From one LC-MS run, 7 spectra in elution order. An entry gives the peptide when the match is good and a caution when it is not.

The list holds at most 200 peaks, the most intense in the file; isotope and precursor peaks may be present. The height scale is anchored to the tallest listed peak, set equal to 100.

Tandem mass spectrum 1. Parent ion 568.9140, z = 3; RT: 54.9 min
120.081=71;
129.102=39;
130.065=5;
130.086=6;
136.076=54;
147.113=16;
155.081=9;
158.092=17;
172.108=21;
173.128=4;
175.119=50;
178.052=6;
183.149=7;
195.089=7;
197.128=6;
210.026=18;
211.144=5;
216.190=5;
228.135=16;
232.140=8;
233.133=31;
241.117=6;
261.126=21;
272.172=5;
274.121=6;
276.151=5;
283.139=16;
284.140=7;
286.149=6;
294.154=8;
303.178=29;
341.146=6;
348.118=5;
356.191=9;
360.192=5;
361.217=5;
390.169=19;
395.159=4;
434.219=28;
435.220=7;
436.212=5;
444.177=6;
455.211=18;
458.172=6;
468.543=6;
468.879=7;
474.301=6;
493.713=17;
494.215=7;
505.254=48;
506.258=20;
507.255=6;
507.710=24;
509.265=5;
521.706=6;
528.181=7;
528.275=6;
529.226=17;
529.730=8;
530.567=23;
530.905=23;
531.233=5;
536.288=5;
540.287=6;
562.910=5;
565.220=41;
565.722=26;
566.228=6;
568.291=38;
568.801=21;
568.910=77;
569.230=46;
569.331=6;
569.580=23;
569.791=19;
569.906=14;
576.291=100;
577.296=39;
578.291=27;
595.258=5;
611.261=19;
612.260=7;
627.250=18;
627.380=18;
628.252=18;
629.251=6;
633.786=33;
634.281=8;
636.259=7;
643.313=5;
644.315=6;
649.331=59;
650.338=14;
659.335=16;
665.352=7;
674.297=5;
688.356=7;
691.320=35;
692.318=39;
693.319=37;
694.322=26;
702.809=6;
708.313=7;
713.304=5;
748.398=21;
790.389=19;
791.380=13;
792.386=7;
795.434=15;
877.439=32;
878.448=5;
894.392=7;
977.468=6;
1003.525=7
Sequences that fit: unidentified
Observed mass: 1703.720 Da

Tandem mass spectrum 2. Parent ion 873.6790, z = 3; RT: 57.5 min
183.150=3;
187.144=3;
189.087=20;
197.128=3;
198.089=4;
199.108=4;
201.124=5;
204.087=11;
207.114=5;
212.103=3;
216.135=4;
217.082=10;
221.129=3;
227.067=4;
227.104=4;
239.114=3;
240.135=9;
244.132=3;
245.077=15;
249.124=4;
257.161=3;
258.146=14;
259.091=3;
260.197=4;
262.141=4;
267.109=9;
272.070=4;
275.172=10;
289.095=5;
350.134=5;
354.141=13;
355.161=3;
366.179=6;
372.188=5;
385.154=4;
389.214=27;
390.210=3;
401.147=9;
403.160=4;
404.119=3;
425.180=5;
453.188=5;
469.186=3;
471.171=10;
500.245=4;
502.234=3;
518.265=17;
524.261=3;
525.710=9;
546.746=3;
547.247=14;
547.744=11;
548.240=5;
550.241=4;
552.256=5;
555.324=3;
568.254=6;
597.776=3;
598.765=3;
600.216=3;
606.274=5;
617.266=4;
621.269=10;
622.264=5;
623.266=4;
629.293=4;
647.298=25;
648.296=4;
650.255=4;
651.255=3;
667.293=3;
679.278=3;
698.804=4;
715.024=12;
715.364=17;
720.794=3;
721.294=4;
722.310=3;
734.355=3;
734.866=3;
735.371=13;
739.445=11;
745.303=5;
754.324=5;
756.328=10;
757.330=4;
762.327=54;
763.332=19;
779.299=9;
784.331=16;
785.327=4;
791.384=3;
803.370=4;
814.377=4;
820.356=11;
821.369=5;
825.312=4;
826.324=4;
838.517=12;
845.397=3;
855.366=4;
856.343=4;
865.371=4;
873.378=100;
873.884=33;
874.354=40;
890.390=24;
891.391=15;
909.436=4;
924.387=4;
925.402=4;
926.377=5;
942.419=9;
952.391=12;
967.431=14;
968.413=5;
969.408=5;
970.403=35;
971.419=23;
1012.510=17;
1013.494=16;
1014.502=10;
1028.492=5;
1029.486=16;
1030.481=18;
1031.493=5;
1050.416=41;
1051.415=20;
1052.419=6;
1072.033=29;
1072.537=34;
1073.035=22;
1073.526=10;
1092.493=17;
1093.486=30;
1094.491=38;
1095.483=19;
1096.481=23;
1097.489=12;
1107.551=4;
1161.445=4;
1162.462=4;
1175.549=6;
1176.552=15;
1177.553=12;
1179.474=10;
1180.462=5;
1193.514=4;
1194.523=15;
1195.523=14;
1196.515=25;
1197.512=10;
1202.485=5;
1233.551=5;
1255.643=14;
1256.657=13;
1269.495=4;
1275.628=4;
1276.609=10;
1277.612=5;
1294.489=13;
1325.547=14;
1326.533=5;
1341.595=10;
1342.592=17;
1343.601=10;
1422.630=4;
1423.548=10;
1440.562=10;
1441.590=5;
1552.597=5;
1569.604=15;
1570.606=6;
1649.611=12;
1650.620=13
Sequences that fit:
#1 DTW[Oxidation]VEHWPEEDEC[Carbamidomethyl]QDEENQK (confidence 75%)
Observed mass: 2618.015 Da
Identified fragments: 189.087 is a2 | 199.108 is internal PE-CO | 217.082 is b2 | 227.067 is internal ED-H2O | 227.104 is internal PE | 239.114 is internal EH-CO | 245.077 is internal ED | 257.161 is y2-H2O | 258.146 is y2-NH3 | 259.091 is internal EE | 267.109 is internal EH | 275.172 is y2 | 289.095 is internal C[Carbamidomethyl]Q | 366.179 is internal VEH | 372.188 is y3-NH3 | 389.214 is y3 | 401.147 is b3-H2O | 453.188 is internal EHW | 471.171 is internal PEED | 500.245 is y4-H2O | 518.265 is y4 | 525.710 is y8 2+ | 550.241 is internal EHWP | 552.256 is internal VEHW | 568.254 is internal W[Oxidation]VEH | 598.765 is b9 2+ | 600.216 is internal PEEDE | 629.293 is y5-H2O | 647.298 is y5 | 648.296 is y5 isotope | 720.794 is b11 2+ | 721.294 is b11 2+ isotope | 745.303 is y6-NH3 | 756.328 is a6 | 757.330 is a6 isotope | 762.327 is y6 | 763.332 is y6 isotope | 784.331 is b6 | 785.327 is b6 isotope | 825.312 is y13 2+ | 890.390 is y7 | 891.391 is y7 isotope | 952.391 is b7-H2O | 970.403 is b7 | 1050.416 is y8 | 1051.415 is y8 isotope | 1052.419 is y8 2nd isotope | 1161.445 is y9-H2O | 1179.474 is y9 | 1196.515 is b9 | 1197.512 is b9 isotope | 1294.489 is y10 | 1325.547 is b10 | 1423.548 is y11 | 1440.562 is b11 | 1552.597 is y12 | 1569.604 is b12 | 1570.606 is b12 isotope | 1649.611 is y13 | 1650.620 is y13 isotope

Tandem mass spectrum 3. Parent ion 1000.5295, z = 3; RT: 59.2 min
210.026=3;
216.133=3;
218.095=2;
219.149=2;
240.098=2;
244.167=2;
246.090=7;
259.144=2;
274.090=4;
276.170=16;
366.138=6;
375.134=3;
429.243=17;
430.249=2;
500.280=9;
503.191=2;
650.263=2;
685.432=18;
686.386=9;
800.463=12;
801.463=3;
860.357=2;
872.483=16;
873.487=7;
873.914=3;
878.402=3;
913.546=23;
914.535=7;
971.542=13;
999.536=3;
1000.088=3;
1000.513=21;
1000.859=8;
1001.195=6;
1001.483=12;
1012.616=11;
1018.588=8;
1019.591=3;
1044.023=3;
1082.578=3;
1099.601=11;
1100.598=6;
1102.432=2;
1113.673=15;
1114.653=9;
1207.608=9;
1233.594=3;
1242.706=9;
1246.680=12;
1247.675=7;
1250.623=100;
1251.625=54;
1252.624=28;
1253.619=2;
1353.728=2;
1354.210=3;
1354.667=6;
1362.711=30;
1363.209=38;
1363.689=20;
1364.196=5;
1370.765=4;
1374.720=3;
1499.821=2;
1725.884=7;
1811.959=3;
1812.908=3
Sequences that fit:
#1 FKPTLSQQ[Deamidated]QKSPEQ[Deamidated]QETVLDGNLIIR (confidence 20%)
#2 FKPTLSQ[Deamidated]QQKSPEQ[Deamidated]QETVLDGNLIIR (confidence 20%)
#3 FKPTLSQQQ[Deamidated]KSPEQ[Deamidated]QETVLDGNLIIR (confidence 20%)
#4 FKPTLSQ[Deamidated]Q[Deamidated]QKSPEQQETVLDGNLIIR (confidence 5%)
Observed mass: 2998.567 Da
Identified fragments (first sequence): 259.144 is b2-NH3 | 276.170 is b2 | 685.432 is y6 | 800.463 is y7 | 801.463 is y7 isotope | 913.546 is y8 | 1012.616 is y9 | 1044.023 is b18 2+ | 1113.673 is y10 | 1242.706 is y11 | 1353.728 is b12-H2O | 1354.210 is y24-NH3 2+ | 1362.711 is y24 2+ | 1363.209 is y24 2+ isotope | 1370.765 is y12 | 1499.821 is y13 | 1725.884 is y15 | 1812.908 is y16

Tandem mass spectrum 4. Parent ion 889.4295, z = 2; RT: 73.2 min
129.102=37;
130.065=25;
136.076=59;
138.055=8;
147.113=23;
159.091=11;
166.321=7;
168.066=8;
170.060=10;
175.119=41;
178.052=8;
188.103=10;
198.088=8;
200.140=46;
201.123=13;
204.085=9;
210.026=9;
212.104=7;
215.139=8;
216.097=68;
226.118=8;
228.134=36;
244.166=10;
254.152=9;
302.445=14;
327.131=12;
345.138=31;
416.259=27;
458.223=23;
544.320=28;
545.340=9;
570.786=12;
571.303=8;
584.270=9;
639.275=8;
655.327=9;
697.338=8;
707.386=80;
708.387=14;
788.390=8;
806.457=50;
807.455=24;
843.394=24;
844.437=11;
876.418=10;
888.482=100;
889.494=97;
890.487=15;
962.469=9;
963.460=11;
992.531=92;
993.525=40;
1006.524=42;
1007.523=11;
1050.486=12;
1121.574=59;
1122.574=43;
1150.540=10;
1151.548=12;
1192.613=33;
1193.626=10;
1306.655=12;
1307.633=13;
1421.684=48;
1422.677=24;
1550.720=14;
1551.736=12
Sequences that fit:
#1 NLQ[Deamidated]N[Deamidated]NAEWVYQGAIR (confidence 60%)
#2 NLQ[Deamidated]NN[Deamidated]AEWVYQGAIR (confidence 35%)
Observed mass: 1776.844 Da
Identified fragments (first sequence): 136.076 is immonium Y | 159.091 is immonium W | 175.119 is y1 | 200.140 is a2 | 228.134 is b2 | 416.259 is y4 | 544.320 is y5 | 639.275 is b6-H2O | 707.386 is y6 | 708.387 is y6 isotope | 806.457 is y7 | 807.455 is y7 isotope | 992.531 is y8 | 1121.574 is y9 | 1122.574 is y9 isotope | 1192.613 is y10 | 1193.626 is y10 isotope | 1306.655 is y11 | 1421.684 is y12 | 1422.677 is y12 isotope | 1550.720 is y13 | 1551.736 is y13 isotope

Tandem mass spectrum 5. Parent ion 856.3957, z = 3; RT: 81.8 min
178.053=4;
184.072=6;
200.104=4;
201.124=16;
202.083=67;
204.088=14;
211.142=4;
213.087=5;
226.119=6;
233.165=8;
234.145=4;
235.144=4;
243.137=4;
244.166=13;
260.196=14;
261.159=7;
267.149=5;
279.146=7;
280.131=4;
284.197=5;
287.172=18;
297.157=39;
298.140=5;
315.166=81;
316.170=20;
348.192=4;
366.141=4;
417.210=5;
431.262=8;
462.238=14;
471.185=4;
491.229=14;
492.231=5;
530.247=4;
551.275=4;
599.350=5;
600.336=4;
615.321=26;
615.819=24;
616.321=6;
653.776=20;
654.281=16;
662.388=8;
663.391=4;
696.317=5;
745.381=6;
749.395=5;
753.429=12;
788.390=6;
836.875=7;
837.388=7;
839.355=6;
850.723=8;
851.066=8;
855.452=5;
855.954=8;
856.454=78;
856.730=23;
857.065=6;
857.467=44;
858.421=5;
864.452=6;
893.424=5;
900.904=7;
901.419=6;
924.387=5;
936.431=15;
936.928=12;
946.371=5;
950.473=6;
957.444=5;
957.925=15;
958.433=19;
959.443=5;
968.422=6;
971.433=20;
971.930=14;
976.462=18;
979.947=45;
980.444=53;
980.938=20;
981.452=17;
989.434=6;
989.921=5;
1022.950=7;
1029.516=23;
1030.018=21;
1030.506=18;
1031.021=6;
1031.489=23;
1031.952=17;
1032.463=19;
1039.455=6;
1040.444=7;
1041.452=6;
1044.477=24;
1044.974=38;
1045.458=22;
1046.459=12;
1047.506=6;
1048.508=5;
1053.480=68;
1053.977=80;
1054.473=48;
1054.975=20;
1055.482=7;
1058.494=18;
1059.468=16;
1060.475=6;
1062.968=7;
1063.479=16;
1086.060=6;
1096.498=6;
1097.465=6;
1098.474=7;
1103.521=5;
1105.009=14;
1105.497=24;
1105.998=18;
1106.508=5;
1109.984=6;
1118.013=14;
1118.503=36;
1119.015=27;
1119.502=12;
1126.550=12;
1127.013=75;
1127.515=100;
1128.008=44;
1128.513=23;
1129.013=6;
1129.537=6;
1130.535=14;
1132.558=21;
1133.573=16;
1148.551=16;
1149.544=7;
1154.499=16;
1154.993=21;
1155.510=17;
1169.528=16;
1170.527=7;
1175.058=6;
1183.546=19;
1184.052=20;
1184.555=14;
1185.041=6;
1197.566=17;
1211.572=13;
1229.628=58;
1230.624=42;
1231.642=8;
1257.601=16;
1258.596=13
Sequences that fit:
#1 NSLFFSAQPFEITASTNNEGNLK and a calcium ion in place of two protons (+37.947 Da), position not fixed by the fragments (confidence 90%)
Observed mass: 2566.165 Da
Identified fragments: 184.072 is b2-H2O | 200.104 is internal AQ | 201.124 is internal SL | 202.083 is b2 | 226.119 is internal QP | 233.165 is internal LF-CO | 260.196 is y2 | 261.159 is internal LF | 287.172 is a3 | 297.157 is b3-H2O | 298.140 is b3-NH3 | 315.166 is b3 | 316.170 is b3 isotope | 348.192 is internal SLF | 431.262 is y4 | 462.238 is b4 | 788.390 is y7 | 836.875 is y15 2+ | 850.723 is parent-NH3 3+ | 900.904 is y16 2+ | 936.431 is y17 2+ | 936.928 is y17 2+ isotope | 971.433 is y18-NH3 2+ | 971.930 is y18-NH3 2+ isotope | 976.462 is y9 | 979.947 is y18 2+ | 980.444 is y18 2+ isotope | 980.938 is y18 2+ 2nd isotope | 1029.516 is y10-H2O | 1044.477 is y19-H2O 2+ | 1044.974 is y19-NH3 2+ | 1047.506 is y10 | 1048.508 is y10 isotope | 1053.480 is y19 2+ | 1053.977 is y19 2+ isotope | 1054.473 is y19 2+ 2nd isotope | 1054.975 is y19 2+ 3rd isotope | 1118.013 is y20-H2O 2+ | 1118.503 is y20-NH3 2+ | 1119.015 is y20-NH3 2+ isotope | 1127.013 is y20 2+ | 1127.515 is y20 2+ isotope | 1128.008 is y20 2+ 2nd isotope | 1128.513 is y20 2+ 3rd isotope | 1130.535 is y11-H2O | 1148.551 is y11 | 1149.544 is y11 isotope | 1175.058 is y21-NH3 2+ | 1183.546 is y21 2+ | 1184.052 is y21 2+ isotope | 1184.555 is y21 2+ 2nd isotope

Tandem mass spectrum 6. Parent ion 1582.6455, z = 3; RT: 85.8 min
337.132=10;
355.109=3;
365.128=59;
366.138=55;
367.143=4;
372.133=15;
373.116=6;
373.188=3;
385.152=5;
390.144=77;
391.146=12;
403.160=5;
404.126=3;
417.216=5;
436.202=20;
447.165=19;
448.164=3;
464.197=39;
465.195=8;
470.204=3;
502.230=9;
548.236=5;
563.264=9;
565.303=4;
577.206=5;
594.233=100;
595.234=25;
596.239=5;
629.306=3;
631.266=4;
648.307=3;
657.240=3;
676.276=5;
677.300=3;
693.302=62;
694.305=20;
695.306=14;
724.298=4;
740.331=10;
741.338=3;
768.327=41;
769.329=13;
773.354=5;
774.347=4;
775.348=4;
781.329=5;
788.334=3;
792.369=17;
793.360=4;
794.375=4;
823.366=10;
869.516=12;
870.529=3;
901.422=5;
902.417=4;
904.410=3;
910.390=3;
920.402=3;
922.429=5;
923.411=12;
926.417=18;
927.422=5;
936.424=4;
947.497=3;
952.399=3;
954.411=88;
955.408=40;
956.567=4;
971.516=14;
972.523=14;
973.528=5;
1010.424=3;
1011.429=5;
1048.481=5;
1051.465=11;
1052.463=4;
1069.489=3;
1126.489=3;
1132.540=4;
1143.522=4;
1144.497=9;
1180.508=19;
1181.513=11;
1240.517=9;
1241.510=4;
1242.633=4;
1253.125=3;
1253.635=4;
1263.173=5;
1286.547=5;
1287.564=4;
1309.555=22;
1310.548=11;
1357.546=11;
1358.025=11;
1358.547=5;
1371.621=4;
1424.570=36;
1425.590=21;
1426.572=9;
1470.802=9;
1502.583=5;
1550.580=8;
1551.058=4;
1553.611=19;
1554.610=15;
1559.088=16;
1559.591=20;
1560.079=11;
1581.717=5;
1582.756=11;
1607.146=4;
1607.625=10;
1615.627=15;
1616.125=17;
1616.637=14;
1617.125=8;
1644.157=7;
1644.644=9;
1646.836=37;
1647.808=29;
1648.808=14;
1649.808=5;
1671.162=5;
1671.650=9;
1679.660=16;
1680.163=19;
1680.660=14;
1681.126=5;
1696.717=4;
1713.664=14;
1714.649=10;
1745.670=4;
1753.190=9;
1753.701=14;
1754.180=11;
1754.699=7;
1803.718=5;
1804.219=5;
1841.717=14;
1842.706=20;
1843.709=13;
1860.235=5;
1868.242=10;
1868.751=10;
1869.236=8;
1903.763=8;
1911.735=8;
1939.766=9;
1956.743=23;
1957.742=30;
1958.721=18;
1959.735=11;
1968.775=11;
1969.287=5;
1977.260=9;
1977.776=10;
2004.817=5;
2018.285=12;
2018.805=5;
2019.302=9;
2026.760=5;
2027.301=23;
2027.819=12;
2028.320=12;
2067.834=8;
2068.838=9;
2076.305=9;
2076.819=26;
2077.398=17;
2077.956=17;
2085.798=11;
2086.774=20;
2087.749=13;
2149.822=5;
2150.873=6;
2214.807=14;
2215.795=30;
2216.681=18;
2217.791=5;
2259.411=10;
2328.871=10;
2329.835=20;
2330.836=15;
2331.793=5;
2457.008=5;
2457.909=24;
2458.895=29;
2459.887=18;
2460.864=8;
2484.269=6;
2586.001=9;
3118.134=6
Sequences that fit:
#1 DTWVEHWPEEDEC[Carbamidomethyl]QDEEN[Deamidated]QKQC[Carbamidomethyl]QDLGAFTESMVVFGC[Carbamidomethyl]PN isolated at M+1 (confidence 90%)
PTMs: carbamidomethylation on C13, deamidation on N18, carbamidomethylation on C22 and carbamidomethylation on C37 | Chemical formula: C200H286N52O75S4 | Calculated mass: 4743.9047 Da | Intensity explained: 66% | Observed mass: 4744.915 Da (M+1 peak)
Identified fragments: 365.128 is internal FGC[Carbamidomethyl] | 372.133 is y3-H2O | 373.116 is y3-NH3 | 385.152 is b3-H2O | 390.144 is y3 | 391.146 is y3 isotope | 403.160 is b3 | 404.126 is internal C[Carbamidomethyl]QD | 417.216 is internal SMVV | 447.165 is y4 | 448.164 is y4 isotope | 464.197 is internal VFGC[Carbamidomethyl] | 465.195 is internal FTES | 502.230 is b4 | 577.206 is y5-NH3 | 594.233 is y5 | 595.234 is y5 isotope | 596.239 is y5 2nd isotope | 631.266 is b5 | 676.276 is y6-NH3 | 693.302 is y6 | 694.305 is y6 isotope | 695.306 is y6 2nd isotope | 740.331 is a6 | 741.338 is a6 isotope | 768.327 is b6 | 769.329 is b6 isotope | 792.369 is y7 | 923.411 is y8 | 926.417 is a7 | 927.422 is a7 isotope | 954.411 is b7 | 955.408 is b7 isotope | 1010.424 is y9 | 1011.429 is y9 isotope | 1051.465 is b8 | 1052.463 is b8 isotope | 1144.497 is y20 2+ | 1180.508 is b9 | 1181.513 is b9 isotope | 1240.517 is y11 | 1241.510 is y11 isotope | 1309.555 is b10 | 1310.548 is b10 isotope | 1357.546 is b21 2+ | 1424.570 is b11 | 1550.580 is b24-NH3 2+ | 1553.611 is b12 | 1554.610 is b12 isotope | 1559.088 is b24 2+ | 1559.591 is b24 2+ isotope | 1560.079 is b24 2+ 2nd isotope | 1607.146 is b25-NH3 2+ | 1615.627 is b25 2+ | 1616.125 is b25 2+ isotope | 1616.637 is b25 2+ 2nd isotope | 1617.125 is b25 2+ 3rd isotope | 1644.157 is b26 2+ | 1671.162 is b27-NH3 2+ | 1671.650 is b27-NH3 2+ isotope | 1679.660 is b27 2+ | 1680.163 is b27 2+ isotope | 1680.660 is b27 2+ 2nd isotope | 1713.664 is b13 | 1753.190 is b28 2+ | 1753.701 is b28 2+ isotope | 1803.718 is b29 2+ | 1804.219 is b29 2+ isotope | 1841.717 is b14 | 1842.706 is b14 isotope | 1843.709 is b14 2nd isotope | 1868.242 is b30 2+ | 1868.751 is b30 2+ isotope | 1911.735 is b31 2+ | 1956.743 is b15 | 1957.742 is b15 isotope | 1968.775 is b32-NH3 2+ | 1969.287 is b32-NH3 2+ isotope | 1977.260 is b32 2+ | 1977.776 is b32 2+ isotope | 2018.285 is b33-NH3 2+ | 2067.834 is b34-NH3 2+ | 2076.305 is b34 2+ | 2076.819 is b34 2+ isotope | 2085.798 is b16 | 2214.807 is b17 | 2215.795 is b17 isotope | 2329.835 is b18 | 2330.836 is b18 isotope | 2457.909 is b19 | 2458.895 is b19 isotope | 2459.887 is b19 2nd isotope | 2586.001 is b20

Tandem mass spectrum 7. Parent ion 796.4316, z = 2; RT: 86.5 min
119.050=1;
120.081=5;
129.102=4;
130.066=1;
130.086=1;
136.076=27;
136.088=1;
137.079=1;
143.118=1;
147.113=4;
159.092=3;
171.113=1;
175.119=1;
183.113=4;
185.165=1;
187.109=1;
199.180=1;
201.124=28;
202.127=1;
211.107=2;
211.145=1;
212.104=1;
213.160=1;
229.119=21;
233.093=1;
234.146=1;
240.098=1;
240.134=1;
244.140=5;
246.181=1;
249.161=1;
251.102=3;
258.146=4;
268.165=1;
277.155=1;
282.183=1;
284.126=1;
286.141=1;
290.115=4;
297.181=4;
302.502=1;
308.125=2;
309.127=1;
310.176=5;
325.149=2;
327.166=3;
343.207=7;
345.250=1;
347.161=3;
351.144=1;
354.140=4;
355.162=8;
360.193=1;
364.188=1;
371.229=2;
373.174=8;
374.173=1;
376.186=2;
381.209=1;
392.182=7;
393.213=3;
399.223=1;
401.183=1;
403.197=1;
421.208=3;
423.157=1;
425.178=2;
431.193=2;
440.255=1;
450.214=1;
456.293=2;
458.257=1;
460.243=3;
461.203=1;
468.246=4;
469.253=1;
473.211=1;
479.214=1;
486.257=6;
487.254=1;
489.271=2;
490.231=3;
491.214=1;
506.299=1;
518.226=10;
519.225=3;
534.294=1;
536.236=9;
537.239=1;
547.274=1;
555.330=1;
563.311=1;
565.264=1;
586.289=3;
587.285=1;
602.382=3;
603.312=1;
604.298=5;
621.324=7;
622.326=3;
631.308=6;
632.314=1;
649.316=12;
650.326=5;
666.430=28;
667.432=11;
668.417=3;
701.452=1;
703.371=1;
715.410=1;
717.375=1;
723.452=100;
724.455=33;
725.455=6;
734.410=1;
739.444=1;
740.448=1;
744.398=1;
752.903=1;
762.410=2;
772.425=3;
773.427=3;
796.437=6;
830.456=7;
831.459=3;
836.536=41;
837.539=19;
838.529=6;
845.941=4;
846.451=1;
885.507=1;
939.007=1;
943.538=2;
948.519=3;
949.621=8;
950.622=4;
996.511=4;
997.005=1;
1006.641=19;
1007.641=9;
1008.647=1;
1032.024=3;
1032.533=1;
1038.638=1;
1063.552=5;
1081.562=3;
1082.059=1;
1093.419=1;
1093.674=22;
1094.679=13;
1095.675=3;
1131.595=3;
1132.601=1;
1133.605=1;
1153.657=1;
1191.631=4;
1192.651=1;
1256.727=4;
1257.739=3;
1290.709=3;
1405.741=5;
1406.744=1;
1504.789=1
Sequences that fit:
#1 DLYSGLIGP[Oxidation]LIVC[Carbamidomethyl]R (confidence 50%)
Observed mass: 1590.849 Da
Identified fragments: 136.076 is immonium Y | 137.079 is immonium Y isotope | 175.119 is y1 | 201.124 is a2 | 202.127 is a2 isotope | 211.107 is b2-H2O | 229.119 is b2 | 240.134 is internal SGL-H2O | 258.146 is internal SGL | 290.115 is internal YSG-H2O | 308.125 is internal YSG | 309.127 is internal YSG isotope | 364.188 is a3 | 371.229 is internal SGLI | 374.173 is b3-H2O | 392.182 is b3 | 421.208 is internal LYSG | 461.203 is b4-H2O | 479.214 is b4 | 518.226 is b5-H2O | 519.225 is b5-H2O isotope | 536.236 is b5 | 537.239 is b5 isotope | 621.324 is a6 | 622.326 is a6 isotope | 631.308 is b6-H2O | 632.314 is b6-H2O isotope | 649.316 is b6 | 650.326 is b6 isotope | 734.410 is a7 | 744.398 is b7-H2O | 762.410 is b7 | 773.427 is y6 | 830.456 is y7 | 831.459 is y7 isotope | 943.538 is y8

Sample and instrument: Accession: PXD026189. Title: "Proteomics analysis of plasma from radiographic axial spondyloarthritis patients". Organism: Homo sapiens. Plasma proteomics of biologic-naive axial spondyloarthritis patients before and during treatment with the TNF inhibitor adalimumab, sampled at baseline, day 3-5, week 2 and week 14. Patients were classified as responders or non-responders by ASAS20 at week 14 to find markers of treatment effect and response. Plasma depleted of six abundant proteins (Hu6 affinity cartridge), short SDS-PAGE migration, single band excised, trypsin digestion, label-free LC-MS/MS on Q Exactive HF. Experimental condition: material: depleted plasma; time: baseline; treatment: none (pre-treatment); clinical group: axial spondyloarthritis, responder. Protease for the digest: trypsin. The mass spectrometer was Q Exactive HF.